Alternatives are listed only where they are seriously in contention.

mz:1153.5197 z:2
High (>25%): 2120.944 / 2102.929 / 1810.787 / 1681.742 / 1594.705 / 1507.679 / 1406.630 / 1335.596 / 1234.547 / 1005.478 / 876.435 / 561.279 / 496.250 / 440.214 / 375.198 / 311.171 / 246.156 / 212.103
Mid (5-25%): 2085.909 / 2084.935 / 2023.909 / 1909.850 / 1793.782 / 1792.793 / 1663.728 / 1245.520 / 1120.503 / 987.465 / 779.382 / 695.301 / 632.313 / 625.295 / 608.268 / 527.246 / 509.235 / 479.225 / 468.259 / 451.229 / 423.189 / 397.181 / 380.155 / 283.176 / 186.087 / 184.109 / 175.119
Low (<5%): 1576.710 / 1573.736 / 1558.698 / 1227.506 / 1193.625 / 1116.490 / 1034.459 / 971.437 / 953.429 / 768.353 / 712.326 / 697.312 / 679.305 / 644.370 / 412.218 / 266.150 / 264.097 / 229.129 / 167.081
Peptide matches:
  ANPNVESSTATNDEPFAWEAR, secure, 99%
Modifications: none | Error: +0.1 ppm | Share of listed intensity explained: 91% | Bonds covered: 19 of 20 | Protein match: Staphylococcal nuclease domain-containing protein 1 (NEMVEDRAFT_v1g183195, A7RXU0) | Precursor neutral mass: 2305.025 Da | Residues the ladder does not order: A1-N2
Peak labels: {"175.119": "y1", "184.109": "NP-CO internal", "186.087": "b2", "212.103": "NP internal", "229.129": "y2-NH3", "246.156": "y2", "311.171": "PNV internal", "375.198": "y3", "380.155": "b4-NH3", "397.181": "b4", "440.214": "PNVE internal", "468.259": "a5", "479.225": "b5-NH3", "496.250": "b5", "527.246": "PNVES internal", "561.279": "y4", "608.268": "b6-NH3", "625.295": "b6", "632.313": "y5", "695.301": "b7-NH3", "712.326": "b7", "779.382": "y6", "876.435": "y7", "953.429": "b10-H2O", "971.437": "b10", "987.465": "y8-H2O", "1005.478": "y8", "1120.503": "y9", "1234.547": "y10", "1335.596": "y11", "1406.630": "y12", "1507.679": "y13", "1576.710": "y14-H2O", "1594.705": "y14", "1663.728": "y15-H2O", "1681.742": "y15", "1810.787": "y16", "1909.850": "y17", "2023.909": "y18", "2102.929": "y19-H2O", "2120.944": "y19"}

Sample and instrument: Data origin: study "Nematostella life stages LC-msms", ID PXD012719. Material from Nematostella vectensis was analysed. Enzyme used for proteolysis: trypsin. Instrument of acquisition: Q Exactive. These are deconvoluted peaks, so an ion of higher charge, the precursor included, can appear at its 1+ m/z.